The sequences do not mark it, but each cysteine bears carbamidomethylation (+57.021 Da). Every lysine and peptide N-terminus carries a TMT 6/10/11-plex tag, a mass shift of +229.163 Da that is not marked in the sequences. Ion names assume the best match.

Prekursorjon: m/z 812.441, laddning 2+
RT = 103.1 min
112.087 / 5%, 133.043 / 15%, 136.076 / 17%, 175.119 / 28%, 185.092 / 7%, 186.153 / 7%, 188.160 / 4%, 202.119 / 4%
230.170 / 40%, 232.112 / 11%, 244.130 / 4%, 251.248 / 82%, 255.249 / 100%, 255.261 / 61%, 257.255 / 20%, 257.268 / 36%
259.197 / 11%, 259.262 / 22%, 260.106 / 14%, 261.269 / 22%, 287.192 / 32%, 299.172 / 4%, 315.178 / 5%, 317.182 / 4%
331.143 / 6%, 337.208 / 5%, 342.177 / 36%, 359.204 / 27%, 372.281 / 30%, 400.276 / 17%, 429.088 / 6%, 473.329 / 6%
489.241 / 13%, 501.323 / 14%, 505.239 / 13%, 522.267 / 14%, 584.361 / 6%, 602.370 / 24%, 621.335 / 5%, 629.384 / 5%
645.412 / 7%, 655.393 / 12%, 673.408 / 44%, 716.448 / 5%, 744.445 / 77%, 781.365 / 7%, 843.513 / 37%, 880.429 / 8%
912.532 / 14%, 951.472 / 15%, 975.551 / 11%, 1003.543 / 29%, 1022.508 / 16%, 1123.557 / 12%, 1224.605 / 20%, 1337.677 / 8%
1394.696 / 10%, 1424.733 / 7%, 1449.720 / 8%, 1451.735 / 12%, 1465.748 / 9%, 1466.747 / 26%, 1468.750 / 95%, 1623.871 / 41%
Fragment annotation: imm(R-17) at 112.087, imm(C(cam)) at 133.043, imm(Y) at 136.076, y1 at 175.119, internal PS at 185.092, cleaved tag at 230.170, internal VC-28 at 232.112, internal TAA at 244.130, a1 at 259.197, internal VC at 260.106, b1 at 287.192, internal AVC at 331.143, y3-17 at 342.177, y3 at 359.204, a2 at 372.281, b2 at 400.276, a3 at 473.329, b3 at 501.323, y4-17 at 505.239, y4 at 522.267, b4-18 at 584.361, b4 at 602.370, y5 at 621.335, a5 at 645.412, b5-18 at 655.393, b5 at 673.408, a6 at 716.448, b6 at 744.445, y6 at 781.365, b7 at 843.513, y7 at 880.429, y8 at 951.472, a8 at 975.551, b8 at 1003.543, y9 at 1022.508, y10 at 1123.557, y11 at 1224.605, y12 at 1337.677, p at 1623.871
Best hit: GLTTAAVCVYPSR
Assignment confidence: 99%
Modifications: only the fixed ones
Formula: C68[13C]4H119N18[15N]O21S
Calculated monoisotopic mass: 1622.8653 Da
Intensity explained: 56%
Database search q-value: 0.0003
Source protein: deoxyribose-phosphate aldolase (A0A3Q2EGI3)
Organism: Cyprinodon variegatus

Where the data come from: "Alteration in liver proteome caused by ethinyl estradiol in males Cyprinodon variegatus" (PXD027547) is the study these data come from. Sampled organism(s): Cyprinodon variegatus. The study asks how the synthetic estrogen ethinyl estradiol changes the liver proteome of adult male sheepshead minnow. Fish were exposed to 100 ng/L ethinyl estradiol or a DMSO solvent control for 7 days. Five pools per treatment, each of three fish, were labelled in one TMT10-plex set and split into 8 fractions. The sample: run type: fraction series; material: liver; sex: male; TMT mix: 5 ethinyl estradiol 100 ng/L pools and 5 solvent control (DMSO) pools; time: 7 days exposure. Enzyme used for proteolysis: trypsin. The instrument used was LTQ Orbitrap Elite.